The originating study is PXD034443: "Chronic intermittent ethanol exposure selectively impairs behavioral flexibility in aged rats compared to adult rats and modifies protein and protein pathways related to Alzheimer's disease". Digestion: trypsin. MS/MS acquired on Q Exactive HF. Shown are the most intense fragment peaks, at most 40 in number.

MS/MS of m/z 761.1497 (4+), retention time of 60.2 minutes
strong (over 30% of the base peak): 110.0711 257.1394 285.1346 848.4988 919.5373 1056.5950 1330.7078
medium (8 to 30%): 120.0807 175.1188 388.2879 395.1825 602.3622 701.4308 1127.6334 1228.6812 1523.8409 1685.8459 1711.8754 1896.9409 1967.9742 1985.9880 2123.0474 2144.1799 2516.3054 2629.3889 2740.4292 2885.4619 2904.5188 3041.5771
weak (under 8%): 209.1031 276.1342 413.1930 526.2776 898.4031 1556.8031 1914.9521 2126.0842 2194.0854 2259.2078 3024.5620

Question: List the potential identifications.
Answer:
1. HFQLEQDK(+304.21)PEEQTAHAFVNVLTR | 0.99

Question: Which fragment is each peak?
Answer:
y1: 175.1188
y5: 602.3622
y6: 701.4308
y7: 848.4988
y8: 919.5373
y9: 1056.5950
y10: 1127.6334
y11: 1228.6812
y15: 1711.8754
y16: 2144.1799
y17: 2259.2078
y19: 2516.3054
y20: 2629.3889
y22: 2904.5188
b2: 285.1346
b3: 413.1930
b4: 526.2776
b7: 898.4031
b8: 1330.7078
b10: 1556.8031
b11: 1685.8459
b13: 1914.9521
b14: 1985.9880
b15: 2123.0474
b16: 2194.0854
y21-NH3: 2740.4292
b3-H2O: 395.1825
b13-H2O: 1896.9409
b14-H2O: 1967.9742
a2: 257.1394
precursor: 3041.5771
int AH: 209.1031
int FQ: 276.1342
imm. H: 110.0711
imm. F: 120.0807

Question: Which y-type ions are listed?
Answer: y1, y5, y6, y7, y8, y9, y10, y11, y15, y16, y17, y19, y20 and y22.

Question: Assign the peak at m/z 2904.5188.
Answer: Assignment for m/z 2904.5188: y22, i.e. the last 22 residues (FQLEQDKPEEQTAHAFVNVLTR), charge 1+.

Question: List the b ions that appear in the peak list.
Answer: b2, b3, b4, b7, b8, b10, b11, b13, b14, b15 and b16.

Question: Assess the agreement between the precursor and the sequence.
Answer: Since the calculated m/z is 761.1496, the error works out to +0.2 ppm.